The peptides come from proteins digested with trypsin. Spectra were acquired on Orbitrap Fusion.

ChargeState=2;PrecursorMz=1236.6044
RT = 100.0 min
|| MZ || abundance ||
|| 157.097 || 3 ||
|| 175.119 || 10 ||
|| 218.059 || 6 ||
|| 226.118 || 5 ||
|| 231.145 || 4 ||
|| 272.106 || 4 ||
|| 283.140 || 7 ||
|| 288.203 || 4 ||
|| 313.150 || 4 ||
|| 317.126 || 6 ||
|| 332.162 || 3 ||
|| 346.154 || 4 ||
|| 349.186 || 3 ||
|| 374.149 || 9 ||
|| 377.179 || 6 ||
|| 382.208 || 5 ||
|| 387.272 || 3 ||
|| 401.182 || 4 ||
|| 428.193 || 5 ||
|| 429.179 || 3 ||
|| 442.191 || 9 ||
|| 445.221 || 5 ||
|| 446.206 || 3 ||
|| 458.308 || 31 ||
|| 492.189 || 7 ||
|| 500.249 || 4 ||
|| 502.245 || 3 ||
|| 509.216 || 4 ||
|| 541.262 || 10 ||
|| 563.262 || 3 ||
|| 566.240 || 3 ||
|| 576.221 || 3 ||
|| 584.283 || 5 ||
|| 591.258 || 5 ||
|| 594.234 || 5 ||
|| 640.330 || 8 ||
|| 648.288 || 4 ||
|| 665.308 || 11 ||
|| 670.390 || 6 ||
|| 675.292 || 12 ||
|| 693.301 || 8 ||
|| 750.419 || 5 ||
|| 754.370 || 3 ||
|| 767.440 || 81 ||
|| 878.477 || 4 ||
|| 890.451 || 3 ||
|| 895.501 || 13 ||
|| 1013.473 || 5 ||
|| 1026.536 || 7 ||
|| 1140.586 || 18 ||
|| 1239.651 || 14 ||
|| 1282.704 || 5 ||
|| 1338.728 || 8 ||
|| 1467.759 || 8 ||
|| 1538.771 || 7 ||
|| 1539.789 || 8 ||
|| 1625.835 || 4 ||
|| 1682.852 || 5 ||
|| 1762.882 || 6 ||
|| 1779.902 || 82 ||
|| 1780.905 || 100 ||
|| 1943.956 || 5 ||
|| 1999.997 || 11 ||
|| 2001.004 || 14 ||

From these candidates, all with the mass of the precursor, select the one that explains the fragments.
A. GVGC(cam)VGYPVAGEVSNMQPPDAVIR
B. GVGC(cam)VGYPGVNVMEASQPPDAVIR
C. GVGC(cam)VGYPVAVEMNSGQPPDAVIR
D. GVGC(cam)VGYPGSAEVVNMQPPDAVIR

GVGC(cam)VGYPGSAEVVNMQPPDAVIR, labeled D.

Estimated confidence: confident
Fragment matches:
y17+ isotope	1780.905
y17+	1779.902
y7+	767.440
y4+	458.308
y10+	1140.586
y11+	1239.651
y19+ isotope	2001.004
y8+	895.501
b7-H2O+	675.292
a7+	665.308
y19+	1999.997
y1+	175.119
internal PGSAEV	541.262
b4+	374.149
internal PGSAE	442.191
y12+	1338.728
b7+	693.301
y13+	1467.759
y9+	1026.536
internal VGC(cam)	317.126
internal GC(cam)	218.059
y17-NH3+	1762.882
y6+	670.390
y7-NH3+	750.419
y16+	1682.852
internal QP	226.118
y8-NH3+	878.477
a4+	346.154
y2+	288.203
internal PGSA	313.150
y15+	1625.835
y17++	890.451
y3+	387.272
b2+	157.097